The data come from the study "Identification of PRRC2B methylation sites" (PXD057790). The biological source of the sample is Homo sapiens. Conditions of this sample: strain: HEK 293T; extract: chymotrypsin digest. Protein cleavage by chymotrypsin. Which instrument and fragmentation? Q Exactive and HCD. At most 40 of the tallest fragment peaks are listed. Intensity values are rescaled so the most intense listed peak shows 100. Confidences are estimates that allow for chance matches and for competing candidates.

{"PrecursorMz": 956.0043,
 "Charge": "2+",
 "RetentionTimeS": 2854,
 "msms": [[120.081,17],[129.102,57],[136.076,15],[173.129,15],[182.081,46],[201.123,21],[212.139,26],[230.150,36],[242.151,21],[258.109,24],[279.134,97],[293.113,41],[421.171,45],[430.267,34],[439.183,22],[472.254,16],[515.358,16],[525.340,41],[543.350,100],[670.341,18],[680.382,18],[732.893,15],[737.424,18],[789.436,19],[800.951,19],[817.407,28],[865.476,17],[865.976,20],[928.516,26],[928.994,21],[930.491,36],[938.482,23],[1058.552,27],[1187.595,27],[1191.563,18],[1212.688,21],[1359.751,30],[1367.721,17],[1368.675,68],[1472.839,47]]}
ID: ISTKLPDKTVEFLQEY - probable, 90%
Bonds covered: 8 of 15 | Precursor neutral mass: 1909.994 Da
Interpreted peaks: 182.081 -> y1 +Y, 439.183 -> y3 +QE, 1368.675 -> y11, 201.123 -> b2 +IS, 430.267 -> b4 +TK, 543.350 -> b5 +L, 1212.688 -> b11, 1359.751 -> b12 +F, 680.382 -> b12^2, 1472.839 -> b13 +L, 800.951 -> b14^2 +Q, 865.476 -> b15^2 +E, 293.113 -> y2-18, 421.171 -> y3-18, 525.340 -> b5-18, 737.424 -> b7-18, 173.129 -> a2, 515.358 -> a5, 212.139 -> internal-TK-18, 230.150 -> internal-TK, 242.151 -> internal-LQ, 258.109 -> internal-QE, 670.341 -> internal-PDKTVE, 120.081 -> Imm-F, 136.076 -> Imm-Y, 865.976 -> b15^2 iso1